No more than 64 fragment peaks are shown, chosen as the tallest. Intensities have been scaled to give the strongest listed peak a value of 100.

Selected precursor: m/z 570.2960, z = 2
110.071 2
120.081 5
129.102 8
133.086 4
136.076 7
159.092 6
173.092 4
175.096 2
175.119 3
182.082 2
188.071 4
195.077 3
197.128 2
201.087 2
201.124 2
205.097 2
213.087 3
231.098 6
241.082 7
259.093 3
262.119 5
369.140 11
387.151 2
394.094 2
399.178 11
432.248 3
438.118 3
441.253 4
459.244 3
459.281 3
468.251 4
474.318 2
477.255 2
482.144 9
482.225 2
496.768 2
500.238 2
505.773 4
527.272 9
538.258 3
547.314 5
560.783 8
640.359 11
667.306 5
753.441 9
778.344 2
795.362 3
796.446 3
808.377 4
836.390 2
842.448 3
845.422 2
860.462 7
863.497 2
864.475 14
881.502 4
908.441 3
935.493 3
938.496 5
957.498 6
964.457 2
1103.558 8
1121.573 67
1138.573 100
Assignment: EEQLLKHGW
Confidence: secure, 99%
Mods: none; Molecular formula: C52H78N14O15; Monoisotopic mass: 1138.5771 Da; Intensity explained: 30%; Cleavages seen: 8 of 8; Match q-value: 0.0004; Protein match: G patch domain-containing protein 4 (GPATCH4, Q5T3I0); Location: 16-24; Organism: Homo sapiens; Precursor neutral mass: 1138.577 Da; Order not fixed by the main ion series: none
Identified fragments:
110.071 2 imm(H)
120.081 5 unknown
129.102 8 unknown
133.086 4 unknown
136.076 7 unknown
159.092 6 imm(W)
173.092 4 unknown
175.096 2 unknown
175.119 3 unknown
182.082 2 unknown
188.071 4 unknown
195.077 3 unknown
197.128 2 unknown
201.087 2 unknown
201.124 2 unknown
205.097 2 y1
213.087 3 unknown
231.098 6 a2
241.082 7 b2-H2O
259.093 3 b2
262.119 5 y2
369.140 11 b3-H2O
387.151 2 b3
394.094 2 unknown
399.178 11 y3
432.248 3 unknown
438.118 3 unknown
441.253 4 y7^2
459.244 3 b8-H2O^2
459.281 3 unknown
468.251 4 b8^2
474.318 2 unknown
477.255 2 unknown
482.144 9 unknown
482.225 2 b4-H2O
496.768 2 y8-H2O^2
500.238 2 b4
505.773 4 y8^2
527.272 9 y4
538.258 3 unknown
547.314 5 unknown
560.783 8 unknown
640.359 11 y5
667.306 5 unknown
753.441 9 y6
778.344 2 unknown
795.362 3 unknown
796.446 3 unknown
808.377 4 unknown
836.390 2 unknown
842.448 3 unknown
845.422 2 unknown
860.462 7 b7-H2O
863.497 2 unknown
864.475 14 y7-NH3
881.502 4 y7
908.441 3 unknown
935.493 3 b8
938.496 5 unknown
957.498 6 unknown
964.457 2 unknown
1103.558 8 unknown
1121.573 67 unknown
1138.573 100 unknown

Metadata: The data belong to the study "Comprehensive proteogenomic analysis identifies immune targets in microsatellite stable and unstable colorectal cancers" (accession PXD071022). The sample comes from Homo sapiens. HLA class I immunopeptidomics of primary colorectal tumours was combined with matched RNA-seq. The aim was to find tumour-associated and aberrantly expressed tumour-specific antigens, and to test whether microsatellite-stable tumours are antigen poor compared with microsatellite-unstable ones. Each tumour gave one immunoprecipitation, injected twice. Experimental condition: material: primary tumor tissue (colon); clinical group: colorectal adenocarcinoma; extract: HLA class I peptides (W6/32 immunoprecipitation). The peptides were measured without protease digestion. The instrument in this experiment was Orbitrap Ascend.